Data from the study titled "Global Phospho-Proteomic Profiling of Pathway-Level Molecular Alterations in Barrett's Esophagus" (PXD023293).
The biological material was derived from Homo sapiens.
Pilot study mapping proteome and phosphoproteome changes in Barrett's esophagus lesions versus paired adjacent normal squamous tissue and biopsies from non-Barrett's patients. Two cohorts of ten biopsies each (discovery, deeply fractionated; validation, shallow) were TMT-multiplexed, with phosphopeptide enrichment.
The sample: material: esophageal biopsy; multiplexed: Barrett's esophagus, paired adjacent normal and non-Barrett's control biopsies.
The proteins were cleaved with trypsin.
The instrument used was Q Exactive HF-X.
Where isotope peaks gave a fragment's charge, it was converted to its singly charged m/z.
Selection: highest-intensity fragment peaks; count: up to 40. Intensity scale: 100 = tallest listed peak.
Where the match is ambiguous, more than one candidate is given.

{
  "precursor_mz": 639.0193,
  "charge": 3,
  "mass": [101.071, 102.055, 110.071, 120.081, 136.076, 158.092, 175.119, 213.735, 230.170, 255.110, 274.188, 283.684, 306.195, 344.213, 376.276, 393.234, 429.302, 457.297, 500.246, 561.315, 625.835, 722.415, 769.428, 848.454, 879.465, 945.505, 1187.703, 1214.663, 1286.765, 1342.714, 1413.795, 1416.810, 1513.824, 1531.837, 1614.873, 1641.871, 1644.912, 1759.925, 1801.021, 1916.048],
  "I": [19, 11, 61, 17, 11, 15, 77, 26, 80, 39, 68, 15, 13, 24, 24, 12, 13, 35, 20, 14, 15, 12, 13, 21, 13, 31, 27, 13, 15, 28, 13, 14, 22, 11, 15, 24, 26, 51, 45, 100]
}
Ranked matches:
1. DRLDEVK[TMT6plex]EQVAEVR [99%]
Error: -0.7 ppm; Neutral mass: 1914.036 Da
Ions assigned:
mz,ion
101.071,immonium Q
102.055,immonium E
158.092,y1-NH3
175.119,y1
230.170,intact tag
255.110,b2-NH3
274.188,y2
500.246,b4
1187.703,y8
1214.663,b8
1286.765,y9
1342.714,b9
1513.824,y11-NH3
1641.871,b12